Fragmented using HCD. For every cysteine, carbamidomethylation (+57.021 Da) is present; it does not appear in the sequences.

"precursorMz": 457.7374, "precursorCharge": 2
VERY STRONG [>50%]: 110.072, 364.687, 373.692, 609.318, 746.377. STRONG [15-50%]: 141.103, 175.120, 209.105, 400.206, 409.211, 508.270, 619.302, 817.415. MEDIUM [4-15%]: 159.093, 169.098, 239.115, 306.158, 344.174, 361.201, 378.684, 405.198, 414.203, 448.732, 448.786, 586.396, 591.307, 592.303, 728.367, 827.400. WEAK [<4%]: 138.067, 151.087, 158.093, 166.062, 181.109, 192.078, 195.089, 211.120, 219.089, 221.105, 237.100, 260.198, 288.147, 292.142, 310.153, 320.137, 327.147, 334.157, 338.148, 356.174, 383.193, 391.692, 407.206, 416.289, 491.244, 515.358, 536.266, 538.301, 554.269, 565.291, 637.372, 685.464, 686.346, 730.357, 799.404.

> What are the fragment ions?
175.120: y1 +R
361.201: y2 +W
508.270: y3 +F
609.318: y4 +T
746.377: y5 +H
373.692: y5++
817.415: y6 +A
409.211: y6++
169.098: b2 +PA
306.158: b3 +H
407.206: b4 +T
554.269: b5 +F
158.093: y1-NH3
344.174: y2-NH3
491.244: y3-NH3
591.307: y4-H2O
728.367: y5-H2O
364.687: y5-H2O++
799.404: y6-H2O
400.206: y6-H2O++
151.087: b2-H2O
288.147: b3-H2O
536.266: b5-H2O
141.103: a2
448.732: p-H2O++
181.109: int AH-CO
209.105: int AH
211.120: int HT-CO
221.105: int HT-H2O
239.115: int HT
292.142: int AHT-H2O
310.153: int AHT
334.157: int FW
110.072: immonium H
159.093: immonium W

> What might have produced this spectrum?
  PAHTFWR (prob. 99%)

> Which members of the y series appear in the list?
y1, y2, y3, y4, y5 and y6.

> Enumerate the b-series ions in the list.
b2, b3, b4 and b5.

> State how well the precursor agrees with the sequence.
Compared with the calculated m/z (457.7352), the error amounts to +4.8 ppm.